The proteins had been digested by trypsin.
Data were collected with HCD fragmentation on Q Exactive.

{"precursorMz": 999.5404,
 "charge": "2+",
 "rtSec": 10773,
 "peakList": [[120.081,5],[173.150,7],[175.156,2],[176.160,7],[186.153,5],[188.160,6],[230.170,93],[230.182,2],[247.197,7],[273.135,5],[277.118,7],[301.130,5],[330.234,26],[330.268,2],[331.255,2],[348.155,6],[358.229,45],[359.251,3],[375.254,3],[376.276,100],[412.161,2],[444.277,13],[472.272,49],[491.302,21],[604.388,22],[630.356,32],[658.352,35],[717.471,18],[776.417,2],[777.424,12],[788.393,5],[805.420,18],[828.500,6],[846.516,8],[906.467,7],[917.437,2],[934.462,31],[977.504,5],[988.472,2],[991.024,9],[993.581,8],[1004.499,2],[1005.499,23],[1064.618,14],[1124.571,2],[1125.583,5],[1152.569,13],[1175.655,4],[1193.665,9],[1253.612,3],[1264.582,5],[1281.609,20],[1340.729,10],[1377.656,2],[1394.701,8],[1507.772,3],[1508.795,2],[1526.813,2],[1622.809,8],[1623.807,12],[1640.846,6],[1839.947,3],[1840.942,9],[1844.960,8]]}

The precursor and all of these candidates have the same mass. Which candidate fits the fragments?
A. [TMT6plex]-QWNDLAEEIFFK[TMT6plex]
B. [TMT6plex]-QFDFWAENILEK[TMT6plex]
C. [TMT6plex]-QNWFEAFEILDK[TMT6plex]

Candidate C. b and y ions matched: 6 for A, 4 for B and 22 for C.

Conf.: very high, 99%
Assigned peaks:
- 120.081: F immonium
- 230.170: cleaved tag
- 273.135: int(NW-CO)
- 277.118: int(FE)
- 301.130: int(NW)
- 330.234: a1
- 348.155: int(FEA)
- 358.229: b1
- 359.251: y1-NH3
- 376.276: y1
- 444.277: a2
- 472.272: b2
- 491.302: y2
- 604.388: y3
- 630.356: a3
- 658.352: b3
- 717.471: y4
- 777.424: a4
- 788.393: b4-NH3
- 805.420: b4
- 828.500: y5-H2O
- 846.516: y5
- 906.467: a5
- 917.437: b5-NH3
- 934.462: b5
- 977.504: a6
- 988.472: b6-NH3
- 991.024: precursor-NH3 2+
- 993.581: y6
- 1005.499: b6
- 1064.618: y7
- 1124.571: a7
- 1152.569: b7
- 1175.655: y8-H2O
- 1193.665: y8
- 1253.612: a8
- 1264.582: b8-NH3
- 1281.609: b8
- 1340.729: y9
- 1394.701: b9
- 1507.772: b10
- 1508.795: y10-H2O
- 1526.813: y10
- 1622.809: b11
- 1623.807: b11 M+1
- 1640.846: y11